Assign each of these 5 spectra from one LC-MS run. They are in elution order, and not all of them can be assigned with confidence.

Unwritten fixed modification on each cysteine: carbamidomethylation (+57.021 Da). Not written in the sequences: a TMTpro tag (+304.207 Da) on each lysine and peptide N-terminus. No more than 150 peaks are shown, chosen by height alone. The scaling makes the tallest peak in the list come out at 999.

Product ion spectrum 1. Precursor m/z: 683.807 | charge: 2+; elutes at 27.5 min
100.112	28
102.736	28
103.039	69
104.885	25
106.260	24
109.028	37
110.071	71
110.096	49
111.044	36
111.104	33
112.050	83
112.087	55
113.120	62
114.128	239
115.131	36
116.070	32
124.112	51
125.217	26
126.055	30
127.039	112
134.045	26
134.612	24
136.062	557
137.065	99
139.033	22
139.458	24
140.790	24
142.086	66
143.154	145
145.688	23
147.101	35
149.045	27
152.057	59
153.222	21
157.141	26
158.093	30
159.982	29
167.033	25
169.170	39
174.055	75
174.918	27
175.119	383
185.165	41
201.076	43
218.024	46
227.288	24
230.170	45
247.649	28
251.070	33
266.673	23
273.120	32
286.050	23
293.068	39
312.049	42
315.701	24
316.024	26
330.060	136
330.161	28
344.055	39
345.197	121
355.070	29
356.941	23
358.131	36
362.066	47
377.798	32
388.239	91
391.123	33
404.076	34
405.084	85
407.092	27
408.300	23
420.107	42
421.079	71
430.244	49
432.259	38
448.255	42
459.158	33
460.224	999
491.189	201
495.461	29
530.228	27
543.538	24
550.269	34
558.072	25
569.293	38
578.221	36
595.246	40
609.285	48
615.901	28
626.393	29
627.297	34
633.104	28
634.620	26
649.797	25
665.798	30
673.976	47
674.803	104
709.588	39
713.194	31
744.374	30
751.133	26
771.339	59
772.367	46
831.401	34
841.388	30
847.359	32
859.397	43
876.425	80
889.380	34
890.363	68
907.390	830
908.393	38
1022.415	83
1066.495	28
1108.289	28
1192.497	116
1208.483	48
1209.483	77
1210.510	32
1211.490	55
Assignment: unidentified

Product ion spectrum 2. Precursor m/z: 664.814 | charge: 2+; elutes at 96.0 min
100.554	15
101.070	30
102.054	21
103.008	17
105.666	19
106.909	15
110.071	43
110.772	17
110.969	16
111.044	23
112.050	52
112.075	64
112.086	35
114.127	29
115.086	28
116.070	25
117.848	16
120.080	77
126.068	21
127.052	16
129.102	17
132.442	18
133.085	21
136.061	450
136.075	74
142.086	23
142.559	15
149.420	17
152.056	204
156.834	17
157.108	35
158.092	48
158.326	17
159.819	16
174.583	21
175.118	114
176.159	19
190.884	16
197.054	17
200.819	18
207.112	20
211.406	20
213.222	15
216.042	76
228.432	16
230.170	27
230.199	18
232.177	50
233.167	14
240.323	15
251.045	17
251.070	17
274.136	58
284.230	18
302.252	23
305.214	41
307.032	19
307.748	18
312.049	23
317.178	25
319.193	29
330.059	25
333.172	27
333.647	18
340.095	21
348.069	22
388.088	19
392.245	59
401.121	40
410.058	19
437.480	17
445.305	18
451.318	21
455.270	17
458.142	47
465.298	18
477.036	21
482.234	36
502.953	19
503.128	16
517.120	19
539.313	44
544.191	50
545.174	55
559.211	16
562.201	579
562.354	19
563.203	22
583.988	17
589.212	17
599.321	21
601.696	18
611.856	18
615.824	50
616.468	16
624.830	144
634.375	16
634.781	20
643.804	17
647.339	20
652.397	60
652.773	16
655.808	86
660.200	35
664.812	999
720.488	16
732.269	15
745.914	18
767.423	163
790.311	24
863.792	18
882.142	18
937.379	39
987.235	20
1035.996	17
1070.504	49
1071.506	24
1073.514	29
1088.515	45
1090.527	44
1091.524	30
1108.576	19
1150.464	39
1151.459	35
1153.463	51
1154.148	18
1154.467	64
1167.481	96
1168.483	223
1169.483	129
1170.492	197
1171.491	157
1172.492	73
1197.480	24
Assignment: SFLDSGY[+79.9663]R [0.99]
Modified residues: phosphorylation on Y7 | Formula: C50[13C]7H87N12[15N]2O20P | Matched intensity: 42%
Peak annotations:
m/z 175.12: y1
m/z 562.20: y4
m/z 790.31: y6
m/z 937.38: y7
m/z 392.25: b1
m/z 539.31: b2
m/z 652.40: b3
m/z 767.42: b4
m/z 157.11: y1-H2O
m/z 158.09: y1-NH3
m/z 401.12: y2-NH3
m/z 458.14: y3-NH3
m/z 544.19: y4-H2O
m/z 545.17: y4-NH3
m/z 660.20: y5-NH3
m/z 615.82: p-H3PO4 2+
m/z 655.81: p-H2O 2+
m/z 664.81: p 2+
m/z 388.09: internal-SGY[+79.9663]
m/z 112.09: immonium R-NH3
m/z 120.08: immonium F
m/z 136.08: immonium Y
m/z 216.04: immonium Y(ph)
m/z 305.21: whole tag
m/z 563.20: y4 13C

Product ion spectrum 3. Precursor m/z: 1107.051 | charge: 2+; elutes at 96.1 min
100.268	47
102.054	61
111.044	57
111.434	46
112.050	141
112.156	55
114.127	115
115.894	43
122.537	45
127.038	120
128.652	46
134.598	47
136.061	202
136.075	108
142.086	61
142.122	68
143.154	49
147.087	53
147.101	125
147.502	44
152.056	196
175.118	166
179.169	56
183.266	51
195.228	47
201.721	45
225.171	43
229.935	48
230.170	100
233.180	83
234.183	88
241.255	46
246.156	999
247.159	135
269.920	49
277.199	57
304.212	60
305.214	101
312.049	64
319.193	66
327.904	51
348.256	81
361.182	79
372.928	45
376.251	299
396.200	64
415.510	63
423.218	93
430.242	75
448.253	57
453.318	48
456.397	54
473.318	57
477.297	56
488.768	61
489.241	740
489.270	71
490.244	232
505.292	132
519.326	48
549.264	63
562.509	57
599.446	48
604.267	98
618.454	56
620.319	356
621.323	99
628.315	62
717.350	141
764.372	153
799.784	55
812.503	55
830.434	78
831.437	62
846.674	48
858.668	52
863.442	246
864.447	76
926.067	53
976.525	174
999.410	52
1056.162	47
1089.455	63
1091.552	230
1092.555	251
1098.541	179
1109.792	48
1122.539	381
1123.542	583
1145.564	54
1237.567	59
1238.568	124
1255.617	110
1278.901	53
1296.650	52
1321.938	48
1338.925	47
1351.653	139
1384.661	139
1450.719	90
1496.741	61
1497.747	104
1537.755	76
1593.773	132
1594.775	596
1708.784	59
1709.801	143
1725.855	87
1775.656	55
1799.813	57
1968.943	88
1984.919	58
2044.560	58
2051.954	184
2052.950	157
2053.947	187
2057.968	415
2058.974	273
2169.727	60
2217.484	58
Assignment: AEDGSVIDYELIDQDAR [0.99]
Modified residues: only the fixed ones | Formula: C88[13C]7H150N22[15N]2O36 | Matched intensity: 43% | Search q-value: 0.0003
Peak annotations:
m/z 175.12: y1
m/z 246.16: y2
m/z 361.18: y3
m/z 489.24: y4
m/z 604.27: y5
m/z 717.35: y6
m/z 830.43: y7
m/z 1122.54: y9
m/z 1237.57: y10
m/z 1593.77: y14
m/z 1708.78: y15
m/z 376.25: b1
m/z 505.29: b2
m/z 620.32: b3
m/z 764.37: b5
m/z 863.44: b6
m/z 976.53: b7
m/z 1091.55: b8
m/z 1496.74: b11
m/z 348.26: a1
m/z 477.30: a2
m/z 1098.54: p-NH3 2+
m/z 102.05: immonium E
m/z 136.08: immonium Y
m/z 305.21: whole tag
m/z 247.16: y2 13C
m/z 490.24: y4 13C
m/z 621.32: b3 13C
m/z 831.44: y7 13C
m/z 864.45: b6 13C
m/z 1092.56: b8 13C
m/z 1497.75: b11 13C

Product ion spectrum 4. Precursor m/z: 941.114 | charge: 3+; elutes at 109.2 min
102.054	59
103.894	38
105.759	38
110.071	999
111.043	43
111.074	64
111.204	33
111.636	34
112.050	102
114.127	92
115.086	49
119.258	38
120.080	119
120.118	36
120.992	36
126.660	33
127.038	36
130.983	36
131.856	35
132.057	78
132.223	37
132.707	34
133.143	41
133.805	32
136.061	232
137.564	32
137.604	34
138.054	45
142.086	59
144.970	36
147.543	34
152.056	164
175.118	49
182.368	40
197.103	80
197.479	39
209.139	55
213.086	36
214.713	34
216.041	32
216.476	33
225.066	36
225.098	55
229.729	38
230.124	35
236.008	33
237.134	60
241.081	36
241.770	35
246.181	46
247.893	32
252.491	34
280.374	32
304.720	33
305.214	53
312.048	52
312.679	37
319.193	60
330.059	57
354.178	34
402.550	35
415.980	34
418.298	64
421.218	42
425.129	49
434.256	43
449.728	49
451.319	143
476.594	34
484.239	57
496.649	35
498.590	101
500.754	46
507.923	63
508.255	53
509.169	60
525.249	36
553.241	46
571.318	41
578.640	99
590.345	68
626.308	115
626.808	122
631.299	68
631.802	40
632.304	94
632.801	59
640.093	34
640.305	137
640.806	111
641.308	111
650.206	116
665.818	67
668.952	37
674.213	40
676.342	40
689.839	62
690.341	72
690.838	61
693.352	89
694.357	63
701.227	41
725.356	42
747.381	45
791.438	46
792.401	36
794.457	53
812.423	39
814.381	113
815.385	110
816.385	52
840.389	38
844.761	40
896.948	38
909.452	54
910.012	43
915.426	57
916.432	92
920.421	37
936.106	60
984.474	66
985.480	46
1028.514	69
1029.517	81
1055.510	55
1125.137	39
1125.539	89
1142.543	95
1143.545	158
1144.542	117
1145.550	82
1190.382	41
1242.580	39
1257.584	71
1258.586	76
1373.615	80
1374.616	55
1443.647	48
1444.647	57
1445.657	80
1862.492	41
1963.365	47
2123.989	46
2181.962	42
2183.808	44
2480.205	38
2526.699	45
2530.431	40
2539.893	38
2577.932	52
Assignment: LCDFGSASHVADNDITPY[+79.9663]LVSR [0.99]
Modified residues: phosphorylation on Y18 | Formula: C113[13C]7H187N30[15N]2O42PS | Matched intensity: 40%
Peak annotations:
m/z 175.12: y1
m/z 814.38: y6
m/z 915.43: y7
m/z 1028.51: y8
m/z 1143.55: y9
m/z 1257.58: y10
m/z 1443.65: y12
m/z 840.39: y14 2+
m/z 418.30: b1
m/z 693.35: b3
m/z 984.47: b6
m/z 1055.51: b7
m/z 1142.54: b8
m/z 640.31: b9 2+
m/z 689.84: b10 2+
m/z 725.36: b11 2+
m/z 1125.54: y9-H2O
m/z 631.30: b9-H2O 2+
m/z 553.24: internal-PY[+79.9663]LV
m/z 110.07: immonium H
m/z 120.08: immonium F
m/z 216.04: immonium Y(ph)
m/z 305.21: whole tag
m/z 133.14: reporter ion
m/z 111.07: immonium H 13C
m/z 631.80: b9-H2O 2+ 13C
m/z 640.81: b9 2+ 13C
m/z 641.31: b9 2+ 13C2
m/z 690.34: b10 2+ 13C
m/z 690.84: b10 2+ 13C2
m/z 694.36: b3 13C
m/z 815.39: y6 13C
m/z 816.39: y6 13C2
m/z 985.48: b6 13C
m/z 1029.52: y8 13C
m/z 1144.54: y9 13C
m/z 1145.55: y9 13C2
m/z 1258.59: y10 13C
m/z 1444.65: y12 13C
m/z 1445.66: y12 13C2

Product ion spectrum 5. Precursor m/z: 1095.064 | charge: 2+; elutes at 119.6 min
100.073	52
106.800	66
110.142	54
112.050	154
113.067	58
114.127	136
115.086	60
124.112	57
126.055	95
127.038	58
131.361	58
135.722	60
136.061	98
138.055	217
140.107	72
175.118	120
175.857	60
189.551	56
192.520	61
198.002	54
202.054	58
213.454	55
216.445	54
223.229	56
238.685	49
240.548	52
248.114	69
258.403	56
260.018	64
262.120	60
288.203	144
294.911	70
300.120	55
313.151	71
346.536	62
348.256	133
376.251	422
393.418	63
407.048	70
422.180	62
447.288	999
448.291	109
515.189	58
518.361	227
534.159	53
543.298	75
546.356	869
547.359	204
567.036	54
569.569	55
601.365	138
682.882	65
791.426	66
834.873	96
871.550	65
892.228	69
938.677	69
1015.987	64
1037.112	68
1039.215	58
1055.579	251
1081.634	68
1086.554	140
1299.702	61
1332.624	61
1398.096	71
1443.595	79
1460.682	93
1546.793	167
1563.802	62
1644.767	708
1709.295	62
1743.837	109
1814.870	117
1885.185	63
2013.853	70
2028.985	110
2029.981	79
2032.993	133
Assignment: AAVPS[+79.9663]GASTGIYEALELR [0.40] / AAVPSGASTGIY[+79.9663]EALELR [0.25] / AAVPSGAS[+79.9663]TGIYEALELR [0.10] / AAVPSGAST[+79.9663]GIYEALELR [0.10]
These differ only in where the modification sits.
Peak annotations, taking the likeliest candidate:
m/z 175.12: y1
m/z 288.20: y2
m/z 601.37: y5
m/z 376.25: b1
m/z 447.29: b2
m/z 546.36: b3
m/z 348.26: a1
m/z 518.36: a3
m/z 1086.55: p-NH3 2+
m/z 448.29: b2 13C
m/z 547.36: b3 13C

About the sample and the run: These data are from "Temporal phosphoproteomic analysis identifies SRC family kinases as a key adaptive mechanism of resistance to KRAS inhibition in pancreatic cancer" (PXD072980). Organism of origin: Homo sapiens. The study asks how KRAS-mutant pancreatic cancer cells adapt to (K)RAS inhibitors, using temporal phosphotyrosine profiling after treatment of cell lines and patient-derived models. Treatment time points are multiplexed with TMT, so each run holds several conditions of one model. Experimental condition: material: pancreatic cancer cells. Proteolysis: trypsin. The spectra come from Orbitrap Exploris 480, and fragmentation was by HCD.